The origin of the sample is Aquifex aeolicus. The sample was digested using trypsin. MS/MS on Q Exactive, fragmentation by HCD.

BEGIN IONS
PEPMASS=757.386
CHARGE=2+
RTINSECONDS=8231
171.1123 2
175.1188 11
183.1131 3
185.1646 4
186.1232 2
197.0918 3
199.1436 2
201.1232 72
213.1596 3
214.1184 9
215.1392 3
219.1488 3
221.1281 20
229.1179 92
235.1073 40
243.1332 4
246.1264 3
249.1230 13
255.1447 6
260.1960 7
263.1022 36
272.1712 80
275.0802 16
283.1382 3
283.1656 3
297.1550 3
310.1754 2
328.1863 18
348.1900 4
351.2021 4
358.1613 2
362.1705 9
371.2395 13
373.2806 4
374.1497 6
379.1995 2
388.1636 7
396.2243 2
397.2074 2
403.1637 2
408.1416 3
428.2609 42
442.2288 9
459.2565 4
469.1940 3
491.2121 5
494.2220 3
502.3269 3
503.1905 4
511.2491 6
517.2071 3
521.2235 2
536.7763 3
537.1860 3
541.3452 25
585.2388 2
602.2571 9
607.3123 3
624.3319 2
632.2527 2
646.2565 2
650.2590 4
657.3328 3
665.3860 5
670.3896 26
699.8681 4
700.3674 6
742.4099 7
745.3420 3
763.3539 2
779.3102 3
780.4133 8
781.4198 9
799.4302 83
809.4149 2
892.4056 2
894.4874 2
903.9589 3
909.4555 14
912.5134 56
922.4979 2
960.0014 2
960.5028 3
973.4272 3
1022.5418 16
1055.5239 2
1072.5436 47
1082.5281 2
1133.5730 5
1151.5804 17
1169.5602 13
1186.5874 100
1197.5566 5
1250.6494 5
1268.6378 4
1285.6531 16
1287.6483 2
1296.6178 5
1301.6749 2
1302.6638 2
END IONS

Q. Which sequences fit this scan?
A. DLVNC[Carbamidomethyl]IEELGVPR
Estimated confidence: confident
Runners-up: none in contention

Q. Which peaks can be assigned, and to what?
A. 1186.5874 (y10); 229.1179 (b2); 799.4302 (y7); 272.1712 (y2); 201.1232 (a2); 912.5134 (y8); 1072.5436 (y9); 428.2609 (y4); 670.3896 (y6); 541.3452 (y5); 328.1863 (b3); 275.0802 (NC[Carbamidomethyl] internal); 1285.6531 (y11); 1169.5602 (y10-NH3); 371.2395 (y3); 175.1188 (y1); 602.2571 (b5); 781.4198 (y7-H2O); 442.2288 (b4); 214.1184 (VN internal); 388.1636 (NC[Carbamidomethyl]I internal); 374.1497 (VNC[Carbamidomethyl] internal); 255.1447 (y2-NH3); 700.3674 (y12(2+) iso1); 1268.6378 (y11-NH3); 185.1646 (LV-CO internal); 699.8681 (y12(2+)); 243.1332 (IE internal); 215.1392 (IE-CO internal); 536.7763 (y9(2+)); 973.4272 (b8); 213.1596 (LV internal); 517.2071 (NC[Carbamidomethyl]IE internal); 403.1637 (C[Carbamidomethyl]IE internal); 1055.5239 (y9-NH3); 585.2388 (b5-NH3); 171.1123 (LG internal); 186.1232 (VN-CO internal); 310.1754 (b3-H2O)

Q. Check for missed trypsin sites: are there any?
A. None present.

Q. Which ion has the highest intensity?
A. m/z 1186.5874 is y10: the last 10 residues (NCIEELGVPR), charge 1+.

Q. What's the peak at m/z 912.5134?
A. m/z 912.5134 = y8; the last 8 residues (IEELGVPR), charge 1+.